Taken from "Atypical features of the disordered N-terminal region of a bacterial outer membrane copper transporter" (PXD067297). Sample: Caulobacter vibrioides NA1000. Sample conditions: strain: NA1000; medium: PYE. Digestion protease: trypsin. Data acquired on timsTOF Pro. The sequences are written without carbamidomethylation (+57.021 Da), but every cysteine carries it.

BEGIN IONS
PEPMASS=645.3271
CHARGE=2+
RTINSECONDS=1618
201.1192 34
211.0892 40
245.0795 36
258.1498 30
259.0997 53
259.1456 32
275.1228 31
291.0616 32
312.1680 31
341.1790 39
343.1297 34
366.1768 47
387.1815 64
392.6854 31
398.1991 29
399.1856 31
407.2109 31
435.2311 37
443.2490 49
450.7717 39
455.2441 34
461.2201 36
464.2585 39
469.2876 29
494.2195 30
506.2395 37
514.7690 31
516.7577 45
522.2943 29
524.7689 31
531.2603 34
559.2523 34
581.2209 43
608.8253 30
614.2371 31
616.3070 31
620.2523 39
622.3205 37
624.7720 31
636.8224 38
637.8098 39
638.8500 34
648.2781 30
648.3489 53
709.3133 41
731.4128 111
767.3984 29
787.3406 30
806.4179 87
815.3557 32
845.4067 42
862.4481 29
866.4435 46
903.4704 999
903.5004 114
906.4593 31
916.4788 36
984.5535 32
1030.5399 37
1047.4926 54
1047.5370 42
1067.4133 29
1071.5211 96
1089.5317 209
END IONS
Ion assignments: 407.2109 y_3; 648.3489 y_5; 806.4179 y_7; 903.4704 y_8; 516.7577 y_9^2+; 1089.5317 y_10; 258.1498 b_3; 387.1815 b_4; 1071.5211 y_10-18; 636.8224 parent-17^2+
Proposed sequence: SIGEPGTQLTMR
Reliability: very strong, 99%
Modifications: none | Molecular formula: C53H92N16O19S | Calculated mass: 1288.6445 Da | Intensity explained: 44% | Bond coverage: 6 of 11 | Species: Caulobacter vibrioides | Order not shown by the fragments: S1-I2, G6-T7, Q8-L9, T10-R12